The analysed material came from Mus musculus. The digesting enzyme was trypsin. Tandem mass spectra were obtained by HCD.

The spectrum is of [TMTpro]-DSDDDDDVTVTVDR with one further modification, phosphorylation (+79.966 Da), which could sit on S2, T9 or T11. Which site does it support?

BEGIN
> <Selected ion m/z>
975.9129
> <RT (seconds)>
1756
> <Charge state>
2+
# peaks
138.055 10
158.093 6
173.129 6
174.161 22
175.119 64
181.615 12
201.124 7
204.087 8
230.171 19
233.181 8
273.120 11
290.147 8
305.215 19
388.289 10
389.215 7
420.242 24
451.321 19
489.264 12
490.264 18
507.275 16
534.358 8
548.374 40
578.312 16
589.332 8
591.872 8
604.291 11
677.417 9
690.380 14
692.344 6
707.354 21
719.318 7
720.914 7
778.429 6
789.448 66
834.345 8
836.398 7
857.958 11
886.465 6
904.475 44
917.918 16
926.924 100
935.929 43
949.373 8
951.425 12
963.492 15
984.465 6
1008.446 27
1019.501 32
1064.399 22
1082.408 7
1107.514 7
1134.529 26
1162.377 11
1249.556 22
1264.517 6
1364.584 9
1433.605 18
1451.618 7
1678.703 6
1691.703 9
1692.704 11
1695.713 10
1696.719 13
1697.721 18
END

The signal assigned to y7 at 789.448, y8 at 904.475 and y9 at 1019.501 is compatible with S2 and not with T9. A modification at S2 accounts for y7 at 789.448, y8 at 904.475 and y9 at 1019.501, whereas one at T11 does not. The modification resides on S2; written in full, [TMTpro]-DS[Phospho]DDDDDVTVTVDR.

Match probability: 99%
Peak assignments: 175.12 y1, 290.15 y2, 389.22 y3, 490.26 y4, 589.33 y5, 690.38 y6, 789.45 y7, 904.48 y8, 1019.50 y9, 1134.53 y10, 1249.56 y11, 1364.58 y12, 420.24 b1, 1162.38 b7, 158.09 y1-NH3, 273.12 y2-NH3, 886.47 y8-H2O, 1433.61 y13-H3PO4, 489.26 b2-H3PO4, 604.29 b3-H3PO4, 719.32 b4-H3PO4, 834.35 b5-H3PO4, 949.37 b6-H3PO4, 1064.40 b7-H3PO4, 1264.52 b9-H3PO4, 926.92 prec-H3PO4++, 173.13 VT-CO internal, 201.12 VT internal, 305.22 whole tag